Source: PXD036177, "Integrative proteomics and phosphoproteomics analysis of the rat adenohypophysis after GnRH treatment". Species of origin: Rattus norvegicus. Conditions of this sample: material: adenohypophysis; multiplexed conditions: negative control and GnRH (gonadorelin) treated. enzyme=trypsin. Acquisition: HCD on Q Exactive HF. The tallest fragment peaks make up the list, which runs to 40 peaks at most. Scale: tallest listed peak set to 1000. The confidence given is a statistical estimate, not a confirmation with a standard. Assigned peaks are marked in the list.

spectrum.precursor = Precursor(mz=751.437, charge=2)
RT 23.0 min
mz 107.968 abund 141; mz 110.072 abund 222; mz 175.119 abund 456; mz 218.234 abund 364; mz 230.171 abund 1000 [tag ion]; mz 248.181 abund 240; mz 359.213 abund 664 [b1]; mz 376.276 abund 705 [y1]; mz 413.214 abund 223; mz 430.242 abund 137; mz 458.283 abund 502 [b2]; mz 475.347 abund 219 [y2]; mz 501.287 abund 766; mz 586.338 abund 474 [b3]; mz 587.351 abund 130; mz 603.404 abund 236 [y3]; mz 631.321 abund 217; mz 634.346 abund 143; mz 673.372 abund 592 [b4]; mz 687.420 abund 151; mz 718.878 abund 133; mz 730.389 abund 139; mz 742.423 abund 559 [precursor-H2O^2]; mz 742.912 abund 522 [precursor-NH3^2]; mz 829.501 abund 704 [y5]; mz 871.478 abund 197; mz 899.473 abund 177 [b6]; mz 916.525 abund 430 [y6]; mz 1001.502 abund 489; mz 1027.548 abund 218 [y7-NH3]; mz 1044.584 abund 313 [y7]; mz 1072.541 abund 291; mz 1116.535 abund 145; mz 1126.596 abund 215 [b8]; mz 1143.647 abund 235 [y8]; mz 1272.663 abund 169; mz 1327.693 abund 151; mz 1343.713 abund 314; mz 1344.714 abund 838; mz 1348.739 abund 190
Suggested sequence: [+229.1629]-EVQSPEQVK[+229.1629]
Posterior probability: 0.99
Mods: a TMT 6/10/11-plex tag on the N-terminus and a TMT 6/10/11-plex tag on K9
Chemical formula: C60[13C]8H114N14[15N]2O21
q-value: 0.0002
Observed mass: 1500.859 Da
Residues the ladder does not order: P5-E6
Likely interfering peptide: [+229.1629]-GVDLQESNPASR [z=2] - 175.119 [y1] | 430.242 [y4] | 501.287 [b3] | 871.478 [b6] | 1001.502 [y9] | 1072.541 [b8] | 1116.535 [y10]